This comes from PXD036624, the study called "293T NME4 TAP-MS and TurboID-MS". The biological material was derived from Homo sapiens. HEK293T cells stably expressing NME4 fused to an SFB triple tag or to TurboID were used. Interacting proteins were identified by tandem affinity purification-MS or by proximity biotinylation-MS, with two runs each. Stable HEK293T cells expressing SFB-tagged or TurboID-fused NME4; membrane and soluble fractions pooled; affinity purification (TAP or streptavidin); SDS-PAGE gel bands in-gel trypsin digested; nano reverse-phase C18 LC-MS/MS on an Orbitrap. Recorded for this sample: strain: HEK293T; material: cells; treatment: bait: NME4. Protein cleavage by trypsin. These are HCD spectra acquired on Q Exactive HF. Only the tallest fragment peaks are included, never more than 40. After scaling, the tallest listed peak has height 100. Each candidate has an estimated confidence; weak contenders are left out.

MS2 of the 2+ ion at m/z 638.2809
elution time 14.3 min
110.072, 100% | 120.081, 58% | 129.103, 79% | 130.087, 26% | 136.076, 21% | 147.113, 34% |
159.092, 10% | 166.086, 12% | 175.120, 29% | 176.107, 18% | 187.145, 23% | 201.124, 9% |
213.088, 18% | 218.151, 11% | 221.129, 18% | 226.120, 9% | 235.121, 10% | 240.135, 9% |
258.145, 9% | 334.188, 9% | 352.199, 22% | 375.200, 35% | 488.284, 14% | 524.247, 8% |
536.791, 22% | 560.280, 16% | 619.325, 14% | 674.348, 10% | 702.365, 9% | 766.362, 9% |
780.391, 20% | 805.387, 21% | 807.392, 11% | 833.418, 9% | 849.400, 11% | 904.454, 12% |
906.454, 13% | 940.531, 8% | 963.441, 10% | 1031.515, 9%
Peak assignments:
y1: 147.113
y4: 375.200
y5: 488.284
y6: 619.325
y7: 766.362
y1-H2O: 129.103
y1-NH3: 130.087
y7-CH4SO: 702.365
y8-CH4SO: 849.400
y9-CH4SO: 963.441
a2: 221.129
imm. F: 120.081
Leading candidate: FTNM[Oxidation]M[Oxidation]MIGGNK [highly likely]
Calculated monoisotopic mass: 1274.5458 Da
Error: +1.2 ppm
Intensity explained: 40%
Bond coverage: 5 of 10
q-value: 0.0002
From protein: Small ribosomal subunit protein uS7m (MRPS7, Q9Y2R9)
Organism: Homo sapiens
Measured neutral mass: 1274.547 Da